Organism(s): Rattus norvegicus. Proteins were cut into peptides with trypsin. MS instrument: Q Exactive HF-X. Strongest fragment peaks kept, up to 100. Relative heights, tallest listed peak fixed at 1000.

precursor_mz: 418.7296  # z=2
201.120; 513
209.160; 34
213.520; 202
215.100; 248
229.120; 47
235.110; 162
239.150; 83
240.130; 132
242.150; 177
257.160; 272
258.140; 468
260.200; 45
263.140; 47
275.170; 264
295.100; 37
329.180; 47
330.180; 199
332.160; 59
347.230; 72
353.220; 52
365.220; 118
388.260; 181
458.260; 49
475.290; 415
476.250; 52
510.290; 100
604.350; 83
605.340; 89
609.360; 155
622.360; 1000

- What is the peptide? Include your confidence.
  {"DVFSLQK": "strong, 95%"}

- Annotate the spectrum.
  {"215.100": "b(2)", "235.110": "int. FS", "242.150": "int. LQ", "257.160": "y(2)-H2O", "258.140": "y(2)-NH3", "275.170": "y(2)", "388.260": "y(3)", "458.260": "y(4)-NH3", "475.290": "y(4)", "476.250": "int. FSLQ", "604.350": "y(5)-H2O", "605.340": "y(5)-NH3", "622.360": "y(5)"}

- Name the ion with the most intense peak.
  The ion at m/z 622.360 is y(5), corresponding to the last 5 residues (FSLQK), charge 1+.